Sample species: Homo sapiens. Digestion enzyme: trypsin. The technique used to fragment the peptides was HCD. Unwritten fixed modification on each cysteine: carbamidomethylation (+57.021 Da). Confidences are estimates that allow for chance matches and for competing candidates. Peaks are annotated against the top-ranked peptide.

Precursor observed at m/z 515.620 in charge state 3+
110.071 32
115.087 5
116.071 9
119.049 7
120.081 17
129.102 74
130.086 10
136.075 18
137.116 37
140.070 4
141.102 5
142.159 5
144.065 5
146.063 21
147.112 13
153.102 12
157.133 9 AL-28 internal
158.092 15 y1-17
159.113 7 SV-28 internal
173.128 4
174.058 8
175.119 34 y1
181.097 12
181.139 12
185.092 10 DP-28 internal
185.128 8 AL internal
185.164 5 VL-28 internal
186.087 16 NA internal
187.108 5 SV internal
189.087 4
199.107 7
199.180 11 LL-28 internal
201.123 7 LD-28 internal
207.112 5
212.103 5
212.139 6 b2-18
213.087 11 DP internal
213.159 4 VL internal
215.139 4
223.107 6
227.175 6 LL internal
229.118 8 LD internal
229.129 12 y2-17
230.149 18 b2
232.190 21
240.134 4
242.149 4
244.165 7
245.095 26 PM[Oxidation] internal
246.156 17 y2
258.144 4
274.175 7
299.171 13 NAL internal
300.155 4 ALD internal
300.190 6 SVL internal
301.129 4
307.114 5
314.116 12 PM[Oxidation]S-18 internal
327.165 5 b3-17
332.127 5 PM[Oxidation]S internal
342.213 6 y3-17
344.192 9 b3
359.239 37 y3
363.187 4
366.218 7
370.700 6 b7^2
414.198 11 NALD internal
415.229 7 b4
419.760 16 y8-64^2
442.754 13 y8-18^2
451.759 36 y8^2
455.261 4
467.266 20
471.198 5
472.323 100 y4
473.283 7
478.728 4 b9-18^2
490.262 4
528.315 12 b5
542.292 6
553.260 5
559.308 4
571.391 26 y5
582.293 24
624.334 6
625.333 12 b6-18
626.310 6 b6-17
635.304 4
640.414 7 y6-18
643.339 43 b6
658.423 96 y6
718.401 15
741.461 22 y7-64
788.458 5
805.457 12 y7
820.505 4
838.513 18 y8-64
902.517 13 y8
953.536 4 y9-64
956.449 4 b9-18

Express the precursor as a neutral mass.
Result 1543.838 Da; calc: (m/z − 1.00728) × 3.

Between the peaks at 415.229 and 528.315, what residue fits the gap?
They sit 113.086 apart, and that matches leucine or isoleucine (L/I) (residue mass 113.084).

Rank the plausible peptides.
TKNALDPM[Oxidation]SVLLAR
Certainty: 98%

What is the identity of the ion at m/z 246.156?
The identity of the m/z 246.156 peak is y2: the last 2 residues (AR), charge 1+.